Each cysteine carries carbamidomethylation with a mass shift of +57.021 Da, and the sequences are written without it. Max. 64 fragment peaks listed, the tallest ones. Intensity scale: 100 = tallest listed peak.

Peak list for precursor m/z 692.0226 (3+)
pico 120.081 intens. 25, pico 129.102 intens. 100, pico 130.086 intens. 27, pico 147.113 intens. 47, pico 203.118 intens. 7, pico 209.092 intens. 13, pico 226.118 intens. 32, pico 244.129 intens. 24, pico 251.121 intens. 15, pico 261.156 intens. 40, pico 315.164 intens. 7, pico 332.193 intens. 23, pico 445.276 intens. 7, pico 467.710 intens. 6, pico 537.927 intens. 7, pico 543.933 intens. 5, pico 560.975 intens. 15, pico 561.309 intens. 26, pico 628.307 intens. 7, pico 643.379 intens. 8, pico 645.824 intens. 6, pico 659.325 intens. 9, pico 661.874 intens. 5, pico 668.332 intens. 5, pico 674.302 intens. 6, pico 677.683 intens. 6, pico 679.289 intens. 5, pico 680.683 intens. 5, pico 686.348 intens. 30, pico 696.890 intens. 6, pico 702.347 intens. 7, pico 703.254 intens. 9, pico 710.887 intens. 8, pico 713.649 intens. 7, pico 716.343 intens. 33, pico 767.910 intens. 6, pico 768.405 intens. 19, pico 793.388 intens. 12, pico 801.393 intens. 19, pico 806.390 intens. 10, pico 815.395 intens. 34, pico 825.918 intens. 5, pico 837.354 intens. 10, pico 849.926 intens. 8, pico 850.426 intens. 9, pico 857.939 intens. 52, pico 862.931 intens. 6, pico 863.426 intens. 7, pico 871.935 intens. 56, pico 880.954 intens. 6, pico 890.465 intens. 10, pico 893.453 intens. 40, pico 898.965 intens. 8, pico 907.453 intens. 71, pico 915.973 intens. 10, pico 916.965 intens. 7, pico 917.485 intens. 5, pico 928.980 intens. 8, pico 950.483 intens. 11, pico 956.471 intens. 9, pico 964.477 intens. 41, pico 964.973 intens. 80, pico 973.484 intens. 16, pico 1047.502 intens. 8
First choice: FMDERGTPLNRNPTIANK (0.99)
Molecular formula: C88H144N28O28S | Precursor error: +1.6 ppm | Share of listed intensity explained: 66% | Protein match: AT-rich interactive domain-containing protein 4A isoform X2 (LOC113504862, A0A7E5WQX1) | Residues: 291-308 | Observed mass: 2073.046 Da | Residues the ladder does not order: F1-D3, E4-R5, G6-T7, N10-R11, P13-T14
Peak assignments:
pico 120.081 intens. 25 = F immonium, pico 129.102 intens. 100 = y1-H2O, pico 130.086 intens. 27 = y1-NH3, pico 147.113 intens. 47 = y1, pico 203.118 intens. 7 = unknown, pico 209.092 intens. 13 = unknown, pico 226.118 intens. 32 = unknown, pico 244.129 intens. 24 = y2-NH3, pico 251.121 intens. 15 = a2, pico 261.156 intens. 40 = y2, pico 315.164 intens. 7 = y3-NH3, pico 332.193 intens. 23 = y3, pico 445.276 intens. 7 = y4, pico 467.710 intens. 6 = b8 2+, pico 537.927 intens. 7 = unknown, pico 543.933 intens. 5 = unknown, pico 560.975 intens. 15 = y15 3+, pico 561.309 intens. 26 = y15 3+ 13C, pico 628.307 intens. 7 = unknown, pico 643.379 intens. 8 = y6, pico 645.824 intens. 6 = unknown, pico 659.325 intens. 9 = b11 2+, pico 661.874 intens. 5 = unknown, pico 668.332 intens. 5 = unknown, pico 674.302 intens. 6 = unknown, pico 677.683 intens. 6 = unknown, pico 679.289 intens. 5 = b5, pico 680.683 intens. 5 = unknown, pico 686.348 intens. 30 = prec-NH3 3+, pico 696.890 intens. 6 = unknown, pico 702.347 intens. 7 = unknown, pico 703.254 intens. 9 = unknown, pico 710.887 intens. 8 = unknown, pico 713.649 intens. 7 = unknown, pico 716.343 intens. 33 = b12 2+, pico 767.910 intens. 6 = unknown, pico 768.405 intens. 19 = unknown, pico 793.388 intens. 12 = unknown, pico 801.393 intens. 19 = unknown, pico 806.390 intens. 10 = b14-H2O 2+, pico 815.395 intens. 34 = b14 2+, pico 825.918 intens. 5 = unknown, pico 837.354 intens. 10 = b7, pico 849.926 intens. 8 = unknown, pico 850.426 intens. 9 = unknown, pico 857.939 intens. 52 = unknown, pico 862.931 intens. 6 = b15-H2O 2+, pico 863.426 intens. 7 = b15-NH3 2+, pico 871.935 intens. 56 = b15 2+, pico 880.954 intens. 6 = unknown, pico 890.465 intens. 10 = unknown, pico 893.453 intens. 40 = unknown, pico 898.965 intens. 8 = unknown, pico 907.453 intens. 71 = b16 2+, pico 915.973 intens. 10 = unknown, pico 916.965 intens. 7 = unknown, pico 917.485 intens. 5 = unknown, pico 928.980 intens. 8 = unknown, pico 950.483 intens. 11 = unknown, pico 956.471 intens. 9 = unknown, pico 964.477 intens. 41 = b17 2+, pico 964.973 intens. 80 = b17 2+ 13C, pico 973.484 intens. 16 = unknown, pico 1047.502 intens. 8 = b9

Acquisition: Species of origin: Trichoplusia ni. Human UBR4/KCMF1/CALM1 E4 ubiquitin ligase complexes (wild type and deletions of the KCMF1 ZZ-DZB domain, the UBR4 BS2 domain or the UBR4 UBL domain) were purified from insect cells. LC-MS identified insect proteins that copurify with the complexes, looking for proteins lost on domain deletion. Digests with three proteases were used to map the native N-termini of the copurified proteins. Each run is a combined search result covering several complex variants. Sample conditions: strain: High Five cells; material: purified recombinant human UBR4/KCMF1/CALM1 complex with copurified insect proteins; extract: HisTrap affinity and size-exclusion purification. The proteins had been digested by trypsin. Acquisition details: instrument Orbitrap Exploris 480, fragmentation HCD.